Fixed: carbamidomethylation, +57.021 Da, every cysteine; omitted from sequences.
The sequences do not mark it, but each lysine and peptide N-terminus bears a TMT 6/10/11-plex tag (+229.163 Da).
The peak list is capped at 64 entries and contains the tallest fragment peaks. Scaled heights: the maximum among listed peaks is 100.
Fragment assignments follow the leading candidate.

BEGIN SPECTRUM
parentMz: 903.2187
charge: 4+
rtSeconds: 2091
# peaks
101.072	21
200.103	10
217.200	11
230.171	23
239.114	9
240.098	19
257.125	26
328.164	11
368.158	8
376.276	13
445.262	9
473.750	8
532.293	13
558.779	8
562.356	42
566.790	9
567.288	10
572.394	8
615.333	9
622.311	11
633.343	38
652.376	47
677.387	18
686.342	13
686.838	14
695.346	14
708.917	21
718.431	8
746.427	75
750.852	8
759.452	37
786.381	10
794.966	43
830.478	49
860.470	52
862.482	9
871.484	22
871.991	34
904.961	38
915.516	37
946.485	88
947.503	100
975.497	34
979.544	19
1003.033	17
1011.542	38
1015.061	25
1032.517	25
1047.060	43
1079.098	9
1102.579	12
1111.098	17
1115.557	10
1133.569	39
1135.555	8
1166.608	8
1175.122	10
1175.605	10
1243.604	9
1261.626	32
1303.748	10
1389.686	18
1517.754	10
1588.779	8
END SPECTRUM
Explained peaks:
y1+: 376.276
y2+: 562.356
y3+: 677.387
y6+: 946.485
y6++: 473.750
y7+: 1303.748
y7++: 652.376
y8++: 708.917
y10++: 794.966
y11++: 830.478
y14++: 1011.542
y15++: 1047.060
y16++: 1111.098
y17++: 1175.122
b2+: 445.262
b3+: 532.293
b4+: 633.343
b5+: 746.427
b6+: 860.470
b7+: 975.497
b8+: 1032.517
b9+: 1133.569
b10+: 1261.626
b11+: 1389.686
b12+: 1517.754
b13+: 1588.779
y14-CH4SO++: 979.544
y14-NH3++: 1003.033
y15-CH4SO++: 1015.061
y16-CH4SO++: 1079.098
y16-NH3++: 1102.579
y17-NH3++: 1166.608
b4-H2O+: 615.333
b9-H2O+: 1115.557
b10-H2O+: 1243.604
a5+: 718.431
a7+: 947.503
internal-QA: 200.103
internal-QQ: 257.125
internal-QQA: 328.164
internal-TIK: 572.394
immonium Q: 101.072
intact tag: 230.171
ID: NTSTINN[+0.9840]GTQQQAQSM[+15.9949]AATIKPGDDWK
ID confidence: 99%
Elemental formula: C144[13C]12H252N39[15N]3O53S
Bonds covered: 20 of 26
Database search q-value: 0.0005
Observed mass: 3608.846 Da

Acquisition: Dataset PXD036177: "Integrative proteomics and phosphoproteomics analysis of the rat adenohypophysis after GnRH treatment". Sample source (organism): Rattus norvegicus. The sample: material: adenohypophysis; multiplexed conditions: negative control and GnRH (gonadorelin) treated. Cleavage enzyme: trypsin. Fragmentation by HCD; spectra measured on Q Exactive HF.